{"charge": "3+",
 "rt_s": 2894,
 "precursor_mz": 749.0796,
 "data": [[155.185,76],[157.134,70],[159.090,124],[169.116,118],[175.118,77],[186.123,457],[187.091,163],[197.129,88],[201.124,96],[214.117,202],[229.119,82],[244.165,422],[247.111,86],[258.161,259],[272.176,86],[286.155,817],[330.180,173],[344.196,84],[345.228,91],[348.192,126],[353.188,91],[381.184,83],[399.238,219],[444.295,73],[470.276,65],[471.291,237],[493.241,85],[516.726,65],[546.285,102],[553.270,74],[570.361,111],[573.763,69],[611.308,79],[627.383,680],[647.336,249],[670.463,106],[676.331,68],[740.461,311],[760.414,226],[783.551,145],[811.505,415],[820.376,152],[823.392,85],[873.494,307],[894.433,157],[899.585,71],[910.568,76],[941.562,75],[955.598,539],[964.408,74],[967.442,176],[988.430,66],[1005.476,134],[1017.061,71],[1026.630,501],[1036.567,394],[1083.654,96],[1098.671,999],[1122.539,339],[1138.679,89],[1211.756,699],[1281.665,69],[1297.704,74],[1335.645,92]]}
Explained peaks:
244.165	y2 +PK
471.291	y5 +GGL
570.361	y6 +V
627.383	y7 +G
740.461	y8 +L
811.505	y9 +A
910.568	y10 +V
1138.679	y12 +LD
214.117	b2 +NV
1335.645	b13
186.123	a2
344.196	internal PVF
Suggested sequence: NVPVFSTGSFALDVALGVGGLPK
P(correct): 90%
Not ruled out: none
Modifications: none | Intensity explained: 25% | Backbone bonds with an ion: 9 of 22 | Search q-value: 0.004 | Observed mass: 2244.217 Da | Order taken from the database: N1-V2, P3-A11, L12-D13, G19-L21, P22-K23
Looks chimeric with: VWIAAGDIILVGLR (2+, m/z 748.45): y1 175.118, b2 286.155, b3 399.238, b4 470.276, y6 670.463, y10 1026.630

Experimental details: Organism(s): Arabidopsis thaliana. Sample conditions: material: cell suspension culture; extract: GSrhino affinity purification, on-bead digest. For digestion, trypsin was used. The mass spectrometer used for acquisition was Q Exactive.